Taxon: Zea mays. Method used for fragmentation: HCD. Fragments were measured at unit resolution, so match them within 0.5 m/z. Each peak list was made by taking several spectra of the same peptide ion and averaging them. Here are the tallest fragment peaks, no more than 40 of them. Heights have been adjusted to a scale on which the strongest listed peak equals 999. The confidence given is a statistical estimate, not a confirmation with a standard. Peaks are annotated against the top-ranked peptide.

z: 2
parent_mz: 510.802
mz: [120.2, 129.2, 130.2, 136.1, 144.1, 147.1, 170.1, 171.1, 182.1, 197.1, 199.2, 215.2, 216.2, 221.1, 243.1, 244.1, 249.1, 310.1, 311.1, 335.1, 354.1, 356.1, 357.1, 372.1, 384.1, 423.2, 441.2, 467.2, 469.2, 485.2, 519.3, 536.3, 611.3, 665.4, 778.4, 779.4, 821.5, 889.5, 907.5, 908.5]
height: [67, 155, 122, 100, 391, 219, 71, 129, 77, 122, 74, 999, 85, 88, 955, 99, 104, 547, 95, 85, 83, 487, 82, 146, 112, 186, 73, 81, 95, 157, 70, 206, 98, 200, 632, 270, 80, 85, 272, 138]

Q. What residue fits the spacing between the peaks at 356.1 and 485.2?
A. The separation is 129.1, consistent with glutamate (E) at residue mass 129.0.

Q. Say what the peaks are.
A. 136.1 [immonium Y], 147.1 [y1], 215.2 [a2], 243.1 [b2], 310.1 [y2], 356.1 [b3], 357.1 [b3 isotope], 423.2 [y3], 467.2 [b4-18], 485.2 [b4], 519.3 [y4-17], 536.3 [y4], 665.4 [y5], 778.4 [y6], 779.4 [y6 isotope], 889.5 [y7-18], 907.5 [y7], 908.5 [y7 isotope]

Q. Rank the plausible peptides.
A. LELELIYK
Certainty: very high, 99%

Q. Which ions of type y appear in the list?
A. y1, y2, y3, y4, y5, y6 and y7.

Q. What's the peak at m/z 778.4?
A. m/z 778.4 corresponds to y6, i.e. the last 6 residues (LELIYK), charge 1+.

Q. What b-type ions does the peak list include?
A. b2, b3 and b4.

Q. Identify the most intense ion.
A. m/z 215.2 is labelled a2, which refers to the first 2 residues (LE), charge 1+, minus CO.